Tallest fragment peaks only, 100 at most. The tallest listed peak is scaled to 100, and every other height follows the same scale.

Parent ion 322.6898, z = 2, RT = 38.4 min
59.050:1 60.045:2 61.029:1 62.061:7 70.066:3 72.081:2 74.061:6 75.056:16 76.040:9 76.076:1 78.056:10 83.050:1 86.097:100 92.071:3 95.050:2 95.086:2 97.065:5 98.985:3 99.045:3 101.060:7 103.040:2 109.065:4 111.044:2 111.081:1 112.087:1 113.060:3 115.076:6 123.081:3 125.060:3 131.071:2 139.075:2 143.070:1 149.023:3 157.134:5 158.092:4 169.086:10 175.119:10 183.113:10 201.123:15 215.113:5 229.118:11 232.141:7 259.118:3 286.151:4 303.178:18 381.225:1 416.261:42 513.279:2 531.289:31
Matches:
1. LQGAGKA (confidence 60%)
Neutral mass: 643.365 Da
Identified fragments: [(86.097, "imm. L/I"), (201.123, "y2-NH3"), (531.289, "y6")]

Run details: Species sampled: Chlamydomonas reinhardtii. Sample conditions: material: soluble secretome of mating gametes; extract: SDS-PAGE gel slice, tryptic digest. Digestion protease: trypsin. Measured on Orbitrap Fusion.